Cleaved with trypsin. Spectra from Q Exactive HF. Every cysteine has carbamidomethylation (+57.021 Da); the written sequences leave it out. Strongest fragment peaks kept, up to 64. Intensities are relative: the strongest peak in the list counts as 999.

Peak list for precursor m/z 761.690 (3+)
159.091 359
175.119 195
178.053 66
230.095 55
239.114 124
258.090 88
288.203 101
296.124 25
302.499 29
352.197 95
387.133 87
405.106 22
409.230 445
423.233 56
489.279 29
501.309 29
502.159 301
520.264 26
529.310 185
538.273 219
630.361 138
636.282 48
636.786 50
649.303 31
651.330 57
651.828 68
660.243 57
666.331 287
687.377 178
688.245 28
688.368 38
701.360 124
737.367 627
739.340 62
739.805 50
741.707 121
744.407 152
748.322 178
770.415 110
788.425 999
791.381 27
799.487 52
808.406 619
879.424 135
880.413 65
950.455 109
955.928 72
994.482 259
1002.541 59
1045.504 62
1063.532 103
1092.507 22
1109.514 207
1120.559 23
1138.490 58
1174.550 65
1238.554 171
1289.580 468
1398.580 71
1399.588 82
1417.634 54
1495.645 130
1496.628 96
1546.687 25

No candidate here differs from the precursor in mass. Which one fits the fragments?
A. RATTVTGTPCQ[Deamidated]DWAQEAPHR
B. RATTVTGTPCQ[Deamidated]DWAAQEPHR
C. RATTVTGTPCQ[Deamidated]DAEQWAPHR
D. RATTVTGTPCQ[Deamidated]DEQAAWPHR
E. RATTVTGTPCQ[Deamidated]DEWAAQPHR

B = RATTVTGTPCQ[Deamidated]DWAAQEPHR. Series b and y, matched ions: 18 for A, 20 for B, 15 for C, 16 for D and 15 for E.

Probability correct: 0.99
What each peak is: 175.119 [y1], 409.230 [y3], 538.273 [y4], 666.331 [y5], 737.367 [y6], 808.406 [y7], 994.482 [y8], 1109.514 [y9], 1238.554 [y10], 1398.580 [y11], 1495.645 [y12], 748.322 [y12++], 529.310 [b5], 630.361 [b6], 687.377 [b7], 788.425 [b8], 1045.504 [b10], 1174.550 [b11], 1289.580 [b12], 1546.687 [b14], 520.264 [y4-H2O], 649.303 [y5-NH3], 791.381 [y7-NH3], 739.805 [y12-NH3++], 770.415 [b8-H2O], 636.282 [b12-H2O++], 230.095 [int(PC-CO)], 258.090 [int(PC)], 387.133 [int(PCQ[Deamidated])], 405.106 [int(CQ[Deamidated]D)], 502.159 [int(PCQ[Deamidated]D)], 159.091 [imm(W)], 636.786 [b12-H2O++ iso1], 1399.588 [y11 iso1]